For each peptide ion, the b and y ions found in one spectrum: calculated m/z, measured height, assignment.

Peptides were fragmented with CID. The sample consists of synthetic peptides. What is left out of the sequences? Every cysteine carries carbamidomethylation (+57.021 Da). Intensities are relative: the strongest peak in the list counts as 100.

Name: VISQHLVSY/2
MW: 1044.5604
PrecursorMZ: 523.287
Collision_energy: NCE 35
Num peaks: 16
182.081 28 y1
213.160 11 b2
269.113 71 y2
300.192 1 b3
368.182 3 y3
389.235 2 b7^2+
417.211 2 y7^2+
432.751 17 b8^2+
473.753 6 y8^2+
565.309 4 b5
618.325 2 y5
678.393 6 b6
777.462 100 b7
833.415 42 y7
864.494 45 b8
946.499 1 y8

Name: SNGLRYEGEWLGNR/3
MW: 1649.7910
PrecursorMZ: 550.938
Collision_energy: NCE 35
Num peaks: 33
175.119 2 y1
202.082 5 b2
230.137 2 y4^2+
259.104 2 b3
289.162 3 y2
323.177 17 y5^2+
346.183 100 y3
372.188 1 b4
387.698 2 y6^2+
410.701 3 b7^2+
416.209 3 y7^2+
439.212 7 b8^2+
459.267 45 y4
480.730 3 y8^2+
503.733 13 b9^2+
528.289 5 b5
562.262 1 y9^2+
596.773 23 b10^2+
640.313 13 y10^2+
645.347 42 y5
653.315 85 b11^2+
681.826 4 b12^2+
691.352 1 b6
696.855 9 y11^2+
725.365 52 y12^2+
738.847 3 b13^2+
774.389 2 y6
782.387 2 y13^2+
820.395 3 b7
831.411 5 y7
877.416 2 b8
1006.459 12 b9
1192.538 3 b10

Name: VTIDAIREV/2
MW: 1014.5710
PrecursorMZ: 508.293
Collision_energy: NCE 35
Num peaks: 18
201.123 21 b2
247.129 4 y2
314.207 3 b3
385.232 3 b7^2+
403.230 36 y3
408.235 28 y7^2+
429.234 16 b4
449.753 100 b8^2+
458.759 38 y8^2+
500.271 16 b5
516.314 33 y4
587.351 25 y5
613.356 9 b6
702.378 48 y6
769.457 20 b7
815.462 66 y7
898.499 15 b8
916.510 5 y8

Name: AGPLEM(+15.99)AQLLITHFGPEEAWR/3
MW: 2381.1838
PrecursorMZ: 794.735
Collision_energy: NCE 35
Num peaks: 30
339.203 3 b4
422.701 3 y7^2+
432.235 7 y3
468.245 7 b5
561.278 3 y4
564.765 10 y9^2+
615.281 17 b6
671.831 17 y11^2+
686.318 7 b7
696.371 13 b13^2+
728.373 27 y12^2+
769.905 13 b14^2+
784.915 23 y13^2+
787.373 10 y6
844.395 23 y7
848.944 13 y14^2+
884.462 43 y15^2+
911.464 7 b17^2+
927.460 7 b9
957.980 77 y16^2+
975.985 7 b18^2+
991.463 17 y8
1011.504 3 b19^2+
1022.501 100 y17^2+
1040.544 10 b10
1079.043 10 y18^2+
1127.570 10 y19^2+
1128.522 7 y9
1153.629 3 b11
1229.570 7 y10